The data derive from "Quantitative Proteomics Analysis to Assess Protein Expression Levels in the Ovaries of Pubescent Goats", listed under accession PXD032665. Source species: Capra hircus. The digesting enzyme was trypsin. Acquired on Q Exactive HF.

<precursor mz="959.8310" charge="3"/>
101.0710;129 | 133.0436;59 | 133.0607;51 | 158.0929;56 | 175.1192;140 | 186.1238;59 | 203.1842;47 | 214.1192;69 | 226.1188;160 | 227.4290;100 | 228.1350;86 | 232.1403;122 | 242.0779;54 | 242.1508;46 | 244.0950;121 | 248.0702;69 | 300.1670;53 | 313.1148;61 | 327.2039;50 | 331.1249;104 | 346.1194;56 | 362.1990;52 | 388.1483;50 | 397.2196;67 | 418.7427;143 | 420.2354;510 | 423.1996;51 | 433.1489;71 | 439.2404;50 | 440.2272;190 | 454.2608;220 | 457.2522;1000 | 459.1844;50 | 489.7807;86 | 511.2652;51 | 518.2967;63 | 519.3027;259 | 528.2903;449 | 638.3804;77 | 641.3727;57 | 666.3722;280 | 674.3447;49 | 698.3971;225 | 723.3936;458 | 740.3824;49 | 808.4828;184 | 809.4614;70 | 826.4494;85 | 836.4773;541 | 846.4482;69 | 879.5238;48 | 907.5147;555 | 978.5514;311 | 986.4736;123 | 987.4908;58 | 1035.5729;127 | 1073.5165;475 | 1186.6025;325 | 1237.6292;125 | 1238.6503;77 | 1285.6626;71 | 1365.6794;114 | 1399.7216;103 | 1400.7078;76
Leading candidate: [+304.2054]-DVFGLAAGSDQLNVISC[+57.0215]QGLAPQGR
Estimated confidence: near certain
Not ruled out: none close
Modified residues: an iTRAQ 8-plex tag on the N-terminus and carbamidomethylation on C17; Formula: C116[13C]7H201N36[15N]O40S; Backbone bonds with an ion: 22 of 24; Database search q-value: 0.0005; Residues whose order the peaks leave open: S9-D10, P22-Q23
Peaks accounted for:
m/z 101.0710: imm Q
m/z 133.0436: imm C(cam)
m/z 158.0929: y(1)-17
m/z 175.1192: y(1)
m/z 186.1238: int NV-28
m/z 214.1192: int NV
m/z 226.1188: int PQ
m/z 228.1350: int LN
m/z 232.1403: y(2)
m/z 242.1508: int QL
m/z 248.0702: int SC[+57.0215]
m/z 313.1148: int SDQ-18
m/z 327.2039: int LNV
m/z 331.1249: int SDQ
m/z 346.1194: int C[+57.0215]QG
m/z 420.2354: b(1)
m/z 433.1489: int SC[+57.0215]QG
m/z 439.2404: y(4)-18
m/z 440.2272: y(4)-17
m/z 457.2522: y(4)
m/z 511.2652: y(5)-17
m/z 519.3027: b(2)
m/z 528.2903: y(5)
m/z 638.3804: a(3)
m/z 641.3727: y(6)
m/z 666.3722: b(3)
m/z 698.3971: y(7)
m/z 723.3936: b(4)
m/z 808.4828: a(5)
m/z 826.4494: y(8)
m/z 836.4773: b(5)
m/z 879.5238: a(6)
m/z 907.5147: b(6)
m/z 978.5514: b(7)
m/z 986.4736: y(9)
m/z 1035.5729: b(8)
m/z 1073.5165: y(10)
m/z 1186.6025: y(11)
m/z 1237.6292: b(10)
m/z 1285.6626: y(12)
m/z 1365.6794: b(11)
m/z 1399.7216: y(13)